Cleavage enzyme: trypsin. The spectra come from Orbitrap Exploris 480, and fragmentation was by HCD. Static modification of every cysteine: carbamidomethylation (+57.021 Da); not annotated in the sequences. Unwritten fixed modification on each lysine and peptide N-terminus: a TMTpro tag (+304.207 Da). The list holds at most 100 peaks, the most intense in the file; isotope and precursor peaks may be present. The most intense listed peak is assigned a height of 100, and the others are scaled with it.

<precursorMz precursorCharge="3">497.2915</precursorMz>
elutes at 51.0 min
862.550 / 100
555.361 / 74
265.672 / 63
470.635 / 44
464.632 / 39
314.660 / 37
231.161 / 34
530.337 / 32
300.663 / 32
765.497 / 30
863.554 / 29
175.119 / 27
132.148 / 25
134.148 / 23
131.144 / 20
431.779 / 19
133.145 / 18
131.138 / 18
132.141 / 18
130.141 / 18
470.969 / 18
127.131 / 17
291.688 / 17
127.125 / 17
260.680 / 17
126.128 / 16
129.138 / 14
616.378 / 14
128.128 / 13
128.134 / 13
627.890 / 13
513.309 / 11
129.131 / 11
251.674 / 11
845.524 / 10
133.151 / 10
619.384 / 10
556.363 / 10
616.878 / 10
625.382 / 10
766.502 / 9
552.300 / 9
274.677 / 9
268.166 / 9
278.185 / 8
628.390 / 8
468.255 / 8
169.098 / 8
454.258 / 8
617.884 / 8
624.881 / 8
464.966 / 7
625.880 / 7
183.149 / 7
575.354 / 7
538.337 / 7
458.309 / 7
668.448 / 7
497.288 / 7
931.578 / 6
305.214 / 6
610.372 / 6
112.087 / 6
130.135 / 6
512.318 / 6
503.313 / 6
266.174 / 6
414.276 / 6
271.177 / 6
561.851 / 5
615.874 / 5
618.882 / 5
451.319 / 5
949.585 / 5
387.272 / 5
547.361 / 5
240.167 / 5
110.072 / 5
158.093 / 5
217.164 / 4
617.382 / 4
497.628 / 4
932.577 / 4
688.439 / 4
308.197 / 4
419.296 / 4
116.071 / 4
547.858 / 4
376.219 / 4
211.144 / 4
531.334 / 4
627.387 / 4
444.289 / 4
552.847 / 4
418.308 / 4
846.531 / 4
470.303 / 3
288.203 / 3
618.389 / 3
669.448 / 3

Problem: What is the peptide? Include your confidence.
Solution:
- RS[+79.9663]PPLPAVIR (99%)

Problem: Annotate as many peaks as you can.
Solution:
  175.119 y(1)
  288.203 y(2)
  387.272 y(3)
  458.309 y(4)
  555.361 y(5)
  278.185 y(5)(2+)
  668.448 y(6)
  765.497 y(7)
  862.550 y(8)
  431.779 y(8)(2+)
  231.161 b(1)(2+)
  314.660 b(2)(2+)
  468.255 b(5)(2+)
  552.300 b(7)(2+)
  158.093 y(1)-NH3
  271.177 y(2)-NH3
  538.337 y(5)-NH3
  845.524 y(8)-NH3
  931.578 y(9)-H3PO4
  530.337 b(2)-H3PO4
  265.672 b(2)-H3PO4(2+)
  627.387 b(3)-H3PO4
  503.313 b(7)-H3PO4(2+)
  552.847 b(8)-H3PO4(2+)
  464.632 prec-H3PO4(3+)
  497.288 prec(3+)
  169.098 int. PA
  183.149 int. PL-CO
  211.144 int. PL
  268.166 int. PAV
  308.197 int. PPL
  575.354 int. PPLPAV
  112.087 Imm-R-NH3
  305.214 tag ion
  126.128 tag reporter
  127.125 tag reporter
  127.131 tag reporter
  128.128 tag reporter
  128.134 tag reporter
  129.131 tag reporter
  129.138 tag reporter
  130.135 tag reporter
  130.141 tag reporter
  131.138 tag reporter
  131.144 tag reporter
  132.141 tag reporter
  132.148 tag reporter
  133.145 tag reporter
  133.151 tag reporter
  134.148 tag reporter
  266.174 b(2)-H3PO4(2+)+i
  464.966 prec-H3PO4(3+)+i
  556.363 y(5)+i
  669.448 y(6)+i
  766.502 y(7)+i
  846.531 y(8)-NH3+i
  863.554 y(8)+i
  932.577 y(9)-H3PO4+i

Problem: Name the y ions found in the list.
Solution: y1, y2, y3, y4, y5, y6, y7 and y8.